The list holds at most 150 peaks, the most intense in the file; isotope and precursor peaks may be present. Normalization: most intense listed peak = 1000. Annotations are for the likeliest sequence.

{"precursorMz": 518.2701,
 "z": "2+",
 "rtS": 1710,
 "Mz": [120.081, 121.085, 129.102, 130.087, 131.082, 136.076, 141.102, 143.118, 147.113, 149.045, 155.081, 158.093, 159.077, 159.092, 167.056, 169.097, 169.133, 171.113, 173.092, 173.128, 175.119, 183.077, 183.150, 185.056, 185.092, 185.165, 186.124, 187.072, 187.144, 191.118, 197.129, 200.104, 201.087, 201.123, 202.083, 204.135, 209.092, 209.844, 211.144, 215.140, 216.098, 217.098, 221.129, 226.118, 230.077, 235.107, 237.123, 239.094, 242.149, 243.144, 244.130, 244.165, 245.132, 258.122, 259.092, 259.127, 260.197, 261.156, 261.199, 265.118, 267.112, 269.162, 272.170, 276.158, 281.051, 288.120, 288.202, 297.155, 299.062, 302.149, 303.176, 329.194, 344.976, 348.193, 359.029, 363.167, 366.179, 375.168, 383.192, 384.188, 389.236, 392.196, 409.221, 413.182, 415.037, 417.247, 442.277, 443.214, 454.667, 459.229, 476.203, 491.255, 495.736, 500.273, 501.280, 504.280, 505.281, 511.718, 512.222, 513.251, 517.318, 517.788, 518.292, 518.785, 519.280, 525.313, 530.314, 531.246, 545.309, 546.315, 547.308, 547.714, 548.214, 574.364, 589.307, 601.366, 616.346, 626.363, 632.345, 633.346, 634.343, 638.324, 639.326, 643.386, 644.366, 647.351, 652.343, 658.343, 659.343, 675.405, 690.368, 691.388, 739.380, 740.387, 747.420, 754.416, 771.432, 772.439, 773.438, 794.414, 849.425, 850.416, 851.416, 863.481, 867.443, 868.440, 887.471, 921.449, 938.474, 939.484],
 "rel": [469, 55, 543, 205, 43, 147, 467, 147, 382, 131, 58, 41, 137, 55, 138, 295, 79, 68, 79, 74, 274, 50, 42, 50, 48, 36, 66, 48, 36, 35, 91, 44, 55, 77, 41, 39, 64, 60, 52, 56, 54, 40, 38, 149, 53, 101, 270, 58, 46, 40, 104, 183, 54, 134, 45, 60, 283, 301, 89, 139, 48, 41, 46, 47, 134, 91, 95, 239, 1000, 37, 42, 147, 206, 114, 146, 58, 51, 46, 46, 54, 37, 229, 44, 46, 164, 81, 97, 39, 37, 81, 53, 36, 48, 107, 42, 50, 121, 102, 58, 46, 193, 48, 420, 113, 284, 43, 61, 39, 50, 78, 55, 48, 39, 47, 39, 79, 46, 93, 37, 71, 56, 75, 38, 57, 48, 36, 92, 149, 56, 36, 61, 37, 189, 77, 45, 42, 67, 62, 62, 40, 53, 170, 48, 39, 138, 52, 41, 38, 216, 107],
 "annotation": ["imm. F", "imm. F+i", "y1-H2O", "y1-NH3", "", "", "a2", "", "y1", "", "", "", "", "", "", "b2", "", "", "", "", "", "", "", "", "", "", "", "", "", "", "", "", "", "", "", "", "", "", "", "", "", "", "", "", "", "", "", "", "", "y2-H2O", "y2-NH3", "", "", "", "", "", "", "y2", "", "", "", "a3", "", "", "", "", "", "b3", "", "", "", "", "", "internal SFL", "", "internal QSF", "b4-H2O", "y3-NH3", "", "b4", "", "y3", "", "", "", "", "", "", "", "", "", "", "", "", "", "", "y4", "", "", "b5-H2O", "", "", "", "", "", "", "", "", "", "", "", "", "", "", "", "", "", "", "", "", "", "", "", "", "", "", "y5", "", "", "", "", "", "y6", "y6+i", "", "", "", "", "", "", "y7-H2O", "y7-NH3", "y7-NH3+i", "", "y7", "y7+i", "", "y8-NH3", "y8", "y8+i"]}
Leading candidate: PAQSFLMNK [99%]
Elemental formula: C46H74N12O13S; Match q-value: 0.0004; Precursor neutral mass: 1034.526 Da; Residues whose order the peaks leave open: none

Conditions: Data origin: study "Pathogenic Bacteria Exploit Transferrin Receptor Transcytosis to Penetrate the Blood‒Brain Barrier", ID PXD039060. Species sampled: Homo sapiens. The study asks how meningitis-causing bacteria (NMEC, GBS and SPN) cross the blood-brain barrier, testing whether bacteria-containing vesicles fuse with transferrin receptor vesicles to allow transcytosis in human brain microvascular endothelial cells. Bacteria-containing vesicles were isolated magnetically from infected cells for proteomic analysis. Sample conditions: strain: HBMEC (human brain microvascular endothelial cells). Proteins were digested with trypsin. Tandem mass spectra were obtained on Q Exactive HF by means of HCD fragmentation.